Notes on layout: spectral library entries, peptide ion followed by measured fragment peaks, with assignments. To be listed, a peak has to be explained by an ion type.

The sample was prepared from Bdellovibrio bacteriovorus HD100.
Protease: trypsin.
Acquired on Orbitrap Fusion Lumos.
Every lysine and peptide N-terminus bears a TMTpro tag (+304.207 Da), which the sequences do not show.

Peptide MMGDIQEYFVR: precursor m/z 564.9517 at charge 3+
421.259 [13] "y(3)"
436.256 [57] "b(1)"
567.294 [30] "b(2)"
584.319 [27] "y(4)"
624.318 [11] "b(3)"
713.362 [43] "y(5)"
739.343 [100] "b(4)"
824.395 [17] "y(6)-NH3"
841.417 [23] "y(6)"
Reliability: very high, 99%

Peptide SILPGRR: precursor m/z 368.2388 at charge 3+
175.119 [61] "y(1)"
234.636 [7] "y(4)-NH3^2+"
243.150 [39] "y(4)^2+"
299.691 [8] "y(5)^2+"
305.214 [15] "cleaved tag"
311.181 [15] "internal-PGR"
371.212 [9] "y(3)-NH3"
392.246 [100] "b(1)"
468.266 [67] "y(4)-NH3"
477.330 [18] "a(2)"
485.293 [79] "y(4)"
487.320 [14] "b(2)-H2O"
505.329 [85] "b(2)"
581.349 [17] "y(5)-NH3"
598.375 [12] "y(5)"
618.409 [10] "b(3)"
694.429 [9] "y(6)-NH3"
711.459 [6] "y(6)"
Reliability: high, 90%

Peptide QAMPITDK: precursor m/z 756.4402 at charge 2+
305.214 [22] "cleaved tag"
312.191 [2] "internal-PIT"
405.277 [14] "a(1)"
427.218 [4] "internal-PITD"
433.272 [54] "b(1)"
451.319 [51] "y(1)"
476.315 [9] "a(2)"
504.309 [75] "b(2)"
566.346 [16] "y(2)"
607.354 [22] "a(3)"
618.325 [2] "b(3)-NH3"
635.349 [89] "b(3)"
667.394 [35] "y(3)"
732.400 [5] "b(4)"
747.438 [6] "prec-H2O^2+"
747.932 [7] "prec-NH3^2+"
780.477 [4] "y(4)"
817.488 [5] "a(5)"
845.486 [20] "b(5)"
859.517 [4] "y(5)-H2O"
877.529 [100] "y(5)"
946.535 [6] "b(6)"
990.559 [2] "y(6)-H2O"
1008.570 [18] "y(6)"
1061.561 [23] "b(7)"
1079.604 [21] "y(7)"
Reliability: very high, 99%